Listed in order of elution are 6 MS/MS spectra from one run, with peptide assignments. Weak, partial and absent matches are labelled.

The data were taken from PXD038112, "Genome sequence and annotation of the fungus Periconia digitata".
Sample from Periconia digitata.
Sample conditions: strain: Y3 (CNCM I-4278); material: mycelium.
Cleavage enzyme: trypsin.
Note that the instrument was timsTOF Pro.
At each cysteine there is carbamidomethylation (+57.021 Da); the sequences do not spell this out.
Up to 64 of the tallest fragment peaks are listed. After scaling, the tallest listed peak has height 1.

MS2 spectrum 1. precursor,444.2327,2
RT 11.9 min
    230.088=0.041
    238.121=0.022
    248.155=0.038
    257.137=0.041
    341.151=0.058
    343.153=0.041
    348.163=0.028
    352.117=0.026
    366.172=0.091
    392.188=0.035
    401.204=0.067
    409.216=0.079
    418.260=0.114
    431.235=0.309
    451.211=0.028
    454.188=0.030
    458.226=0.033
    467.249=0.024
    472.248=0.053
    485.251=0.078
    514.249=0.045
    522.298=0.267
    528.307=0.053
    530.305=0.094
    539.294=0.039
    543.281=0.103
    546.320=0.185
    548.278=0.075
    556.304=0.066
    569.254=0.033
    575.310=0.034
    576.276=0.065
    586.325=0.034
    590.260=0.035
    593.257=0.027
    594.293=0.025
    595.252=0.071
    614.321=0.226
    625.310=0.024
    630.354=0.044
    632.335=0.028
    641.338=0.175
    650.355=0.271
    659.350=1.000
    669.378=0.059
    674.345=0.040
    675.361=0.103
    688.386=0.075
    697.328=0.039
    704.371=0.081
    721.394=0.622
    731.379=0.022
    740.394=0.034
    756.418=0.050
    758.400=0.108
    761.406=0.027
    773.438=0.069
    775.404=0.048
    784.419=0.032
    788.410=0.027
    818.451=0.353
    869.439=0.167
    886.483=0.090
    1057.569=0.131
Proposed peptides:
1) EVEVHFK - more likely than not, 65%
2) something unlisted - less likely, 35%
Matched peaks: {"659.35": "y5", "431.24": "y3", "641.34": "y5-H2O", "530.31": "y4", "576.28": "b5-H2O", "594.29": "b5"}

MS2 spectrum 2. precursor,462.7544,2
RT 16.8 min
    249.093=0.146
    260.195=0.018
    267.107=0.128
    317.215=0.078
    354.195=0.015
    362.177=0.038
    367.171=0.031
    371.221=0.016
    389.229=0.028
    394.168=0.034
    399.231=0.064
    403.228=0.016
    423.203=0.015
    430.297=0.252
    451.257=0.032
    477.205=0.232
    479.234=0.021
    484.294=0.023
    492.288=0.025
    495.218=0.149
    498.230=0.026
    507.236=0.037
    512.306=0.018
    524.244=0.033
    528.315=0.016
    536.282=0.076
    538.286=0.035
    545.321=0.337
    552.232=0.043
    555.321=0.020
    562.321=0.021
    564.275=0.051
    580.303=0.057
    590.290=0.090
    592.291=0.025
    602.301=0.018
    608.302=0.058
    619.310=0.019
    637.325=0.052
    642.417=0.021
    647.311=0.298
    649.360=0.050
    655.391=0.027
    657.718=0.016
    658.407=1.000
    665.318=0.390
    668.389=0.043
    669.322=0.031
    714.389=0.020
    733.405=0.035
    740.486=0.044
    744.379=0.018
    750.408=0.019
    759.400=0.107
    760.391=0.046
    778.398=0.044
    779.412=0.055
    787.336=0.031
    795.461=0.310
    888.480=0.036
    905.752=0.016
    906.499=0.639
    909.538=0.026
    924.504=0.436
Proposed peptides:
1) HEDLLGLK - less likely, 20%
2) HEDLLLGK - less likely, 10%
3) something unlisted - more likely than not, 70%
These differ by one swap of neighbours.
Matched peaks under the best match: {"658.41": "y6", "924.50": "parent", "665.32": "b6", "647.31": "b6-H2O", "430.30": "y4", "477.21": "b4-H2O", "495.22": "b4", "249.09": "b2-H2O", "267.11": "b2", "590.29": "b5-H2O", "317.22": "y3", "608.30": "b5", "580.30": "a5", "637.33": "a6", "760.39": "b7-H2O", "778.40": "b7", "750.41": "a7", "260.20": "y2"}

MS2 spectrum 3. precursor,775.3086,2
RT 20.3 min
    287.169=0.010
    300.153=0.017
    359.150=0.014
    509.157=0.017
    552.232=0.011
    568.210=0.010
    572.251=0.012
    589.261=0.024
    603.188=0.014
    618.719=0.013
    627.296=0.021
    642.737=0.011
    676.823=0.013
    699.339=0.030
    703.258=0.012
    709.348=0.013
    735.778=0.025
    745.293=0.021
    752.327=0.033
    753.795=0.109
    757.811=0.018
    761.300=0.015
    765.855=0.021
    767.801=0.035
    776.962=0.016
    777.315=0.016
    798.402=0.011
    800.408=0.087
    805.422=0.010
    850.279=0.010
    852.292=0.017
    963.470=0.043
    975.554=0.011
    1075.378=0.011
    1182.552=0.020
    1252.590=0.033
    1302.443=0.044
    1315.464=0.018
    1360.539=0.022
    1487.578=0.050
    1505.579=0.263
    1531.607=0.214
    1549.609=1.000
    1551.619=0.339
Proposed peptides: no reliable match

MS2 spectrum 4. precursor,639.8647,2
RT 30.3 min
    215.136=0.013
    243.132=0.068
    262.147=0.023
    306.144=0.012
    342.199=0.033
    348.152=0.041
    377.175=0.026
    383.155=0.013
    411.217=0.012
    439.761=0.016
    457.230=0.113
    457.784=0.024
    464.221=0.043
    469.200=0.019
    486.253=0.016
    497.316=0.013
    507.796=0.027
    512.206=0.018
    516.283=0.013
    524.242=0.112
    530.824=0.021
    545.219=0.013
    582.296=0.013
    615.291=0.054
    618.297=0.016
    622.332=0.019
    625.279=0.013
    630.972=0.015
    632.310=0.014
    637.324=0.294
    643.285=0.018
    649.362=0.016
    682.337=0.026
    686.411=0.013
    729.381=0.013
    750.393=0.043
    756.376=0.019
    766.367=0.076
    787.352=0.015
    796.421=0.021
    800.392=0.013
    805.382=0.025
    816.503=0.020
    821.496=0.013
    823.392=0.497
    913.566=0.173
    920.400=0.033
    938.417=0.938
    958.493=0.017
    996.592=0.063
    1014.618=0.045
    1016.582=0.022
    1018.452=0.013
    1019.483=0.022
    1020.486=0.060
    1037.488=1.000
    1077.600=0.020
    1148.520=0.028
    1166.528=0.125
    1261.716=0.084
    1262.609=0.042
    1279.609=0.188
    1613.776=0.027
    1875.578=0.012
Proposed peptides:
1) YTTPAIITASLK - about even, 60%
2) something unlisted - about even, 40%
Matched peaks: {"913.57": "y9", "996.59": "y10-H2O", "1014.62": "y10", "348.15": "b3-H2O", "816.50": "y8"}
Looks chimeric with: LEVDGELFDSR (2+), giving b2 243.13, y3 377.18, b4 457.23, b7 756.38, y7 823.39, y8 938.42, y9 1037.49, y10 1166.53

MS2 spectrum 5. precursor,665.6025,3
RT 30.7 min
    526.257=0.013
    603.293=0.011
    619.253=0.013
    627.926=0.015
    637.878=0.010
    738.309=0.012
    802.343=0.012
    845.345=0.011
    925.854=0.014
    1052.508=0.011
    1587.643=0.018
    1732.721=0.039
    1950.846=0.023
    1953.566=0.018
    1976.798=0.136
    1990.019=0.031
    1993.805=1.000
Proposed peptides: unknown

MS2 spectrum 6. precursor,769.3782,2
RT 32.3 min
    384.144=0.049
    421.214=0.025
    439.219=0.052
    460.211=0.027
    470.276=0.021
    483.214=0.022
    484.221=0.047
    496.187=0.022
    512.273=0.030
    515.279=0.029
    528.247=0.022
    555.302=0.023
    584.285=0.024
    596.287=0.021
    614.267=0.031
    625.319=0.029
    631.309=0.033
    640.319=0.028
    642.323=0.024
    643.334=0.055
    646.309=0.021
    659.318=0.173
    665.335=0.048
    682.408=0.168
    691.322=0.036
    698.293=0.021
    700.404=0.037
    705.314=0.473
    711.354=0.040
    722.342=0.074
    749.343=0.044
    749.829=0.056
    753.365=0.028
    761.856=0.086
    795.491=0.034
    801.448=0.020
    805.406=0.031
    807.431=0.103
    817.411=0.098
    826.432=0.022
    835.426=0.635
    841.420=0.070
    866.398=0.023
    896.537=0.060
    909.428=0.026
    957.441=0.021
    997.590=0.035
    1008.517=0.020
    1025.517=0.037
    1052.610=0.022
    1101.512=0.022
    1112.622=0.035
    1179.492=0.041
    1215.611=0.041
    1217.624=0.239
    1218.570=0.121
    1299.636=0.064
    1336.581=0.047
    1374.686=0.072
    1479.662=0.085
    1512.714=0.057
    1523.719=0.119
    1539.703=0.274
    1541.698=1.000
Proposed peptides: unidentified